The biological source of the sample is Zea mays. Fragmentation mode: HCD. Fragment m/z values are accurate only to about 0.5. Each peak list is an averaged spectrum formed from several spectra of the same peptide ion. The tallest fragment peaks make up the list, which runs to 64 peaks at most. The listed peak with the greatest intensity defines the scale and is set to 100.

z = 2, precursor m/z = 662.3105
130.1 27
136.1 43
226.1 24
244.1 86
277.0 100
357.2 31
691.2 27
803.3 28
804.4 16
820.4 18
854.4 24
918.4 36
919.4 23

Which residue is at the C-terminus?
Residue: lysine (K).

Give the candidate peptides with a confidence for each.
FEEDLDAM[Oxidation]LPK - 99%

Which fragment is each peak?
  130.1 y1-NH3
  226.1 y2-H2O
  244.1 y2
  277.0 b2
  357.2 y3
  803.3 y7
  804.4 y7 iso1
  820.4 b7
  918.4 y8
  919.4 y8 iso1